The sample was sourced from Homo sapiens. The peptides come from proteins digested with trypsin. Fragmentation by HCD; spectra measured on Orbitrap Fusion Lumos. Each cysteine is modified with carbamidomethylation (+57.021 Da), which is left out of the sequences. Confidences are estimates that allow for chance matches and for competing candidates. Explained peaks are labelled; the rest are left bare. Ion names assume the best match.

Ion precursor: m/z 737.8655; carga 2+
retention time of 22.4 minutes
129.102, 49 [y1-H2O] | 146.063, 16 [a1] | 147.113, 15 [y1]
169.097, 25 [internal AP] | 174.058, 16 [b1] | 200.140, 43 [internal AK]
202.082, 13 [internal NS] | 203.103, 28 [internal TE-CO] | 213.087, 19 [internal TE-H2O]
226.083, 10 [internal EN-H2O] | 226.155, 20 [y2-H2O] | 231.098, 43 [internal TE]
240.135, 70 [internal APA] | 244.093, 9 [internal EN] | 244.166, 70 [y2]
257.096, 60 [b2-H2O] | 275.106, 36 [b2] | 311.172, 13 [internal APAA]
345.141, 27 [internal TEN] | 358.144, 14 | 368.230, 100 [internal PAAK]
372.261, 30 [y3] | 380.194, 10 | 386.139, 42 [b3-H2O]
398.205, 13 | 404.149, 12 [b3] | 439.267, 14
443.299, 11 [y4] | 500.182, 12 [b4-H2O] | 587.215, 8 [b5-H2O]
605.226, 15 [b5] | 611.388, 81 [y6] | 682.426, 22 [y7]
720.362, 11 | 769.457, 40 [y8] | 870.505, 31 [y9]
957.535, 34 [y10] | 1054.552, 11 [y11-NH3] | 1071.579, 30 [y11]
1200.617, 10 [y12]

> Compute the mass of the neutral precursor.
1473.716 Da; that is (m/z − 1.00728) times 2.

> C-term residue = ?
K, lysine.

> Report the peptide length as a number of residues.
14 amino acid residues.

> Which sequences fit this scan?
[Acetyl]-MTENSTSAPAAKPK
Posterior probability: 99%

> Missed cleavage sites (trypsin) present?
No.

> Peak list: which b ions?
b1, b2, b3 and b5.

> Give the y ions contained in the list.
y1, y2, y3, y4, y6, y7, y8, y9, y10, y11 and y12.

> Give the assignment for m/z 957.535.
m/z: 957.535 | Ion: y10 | Description: the last 10 residues (STSAPAAKPK), charge 1+